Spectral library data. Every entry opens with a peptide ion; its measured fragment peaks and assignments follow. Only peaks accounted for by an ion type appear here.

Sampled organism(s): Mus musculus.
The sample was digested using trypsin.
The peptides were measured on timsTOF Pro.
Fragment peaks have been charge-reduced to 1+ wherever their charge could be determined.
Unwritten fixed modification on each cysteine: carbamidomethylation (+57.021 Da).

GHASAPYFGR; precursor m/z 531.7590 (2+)
261.12 31 PY internal
266.12 32 b3+
353.16 25 b4+
522.75 22 p-H2O++
542.27 25 y4+
622.30 125 y5-NH3+
639.32 422 y5+
710.36 219 y6+
779.38 55 y7-H2O+
797.39 703 y7+
850.41 41 y8-H2O+
868.43 999 y8+
1005.48 89 y9+
1062.51 148 p+
Probability: 0.99

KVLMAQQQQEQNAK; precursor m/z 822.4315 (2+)
332.19 19 y3+
344.20 18 VLM internal
472.29 32 b4+
551.26 31 y9++
589.29 14 y5+
648.34 18 b11-NH3++
654.36 33 b6-NH3+
717.35 23 y6+
771.45 15 a7+
799.44 24 b7+
845.41 110 y7+
927.50 11 b8+
973.47 45 y8+
1038.55 10 b9-NH3+
1055.58 13 b9+
1184.61 13 b10+
1303.59 22 y11+
1416.69 28 y12+
1497.75 118 b13+
1643.85 999 p+
Probability: 0.99

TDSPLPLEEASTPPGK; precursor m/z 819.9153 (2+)
298.18 124 SPL internal
304.11 128 b3+
398.24 535 y4+
486.25 230 a5+
496.23 306 b5-H2O+
499.28 176 y5+
514.25 445 b5+
657.36 209 y7+
668.36 208 y13++
724.39 100 b7+
810.90 113 p-H2O++
915.43 139 y9+
1028.52 122 y10+
1125.58 732 y11+
1126.57 999 y11+ isotope
1335.72 104 y13+
1422.74 176 y14+
Probability: 0.99

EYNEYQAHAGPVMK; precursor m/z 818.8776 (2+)
389.14 445 b3-H2O+
474.27 315 y4+
518.19 600 b4-H2O+
531.29 480 y5+
536.20 460 b4+
602.33 702 y6+
739.38 823 y7+
809.87 618 p-H2O++
938.49 734 y9+
1145.48 256 b10-H2O+
1344.64 999 y12+
1507.69 628 y13+
Probability: 0.99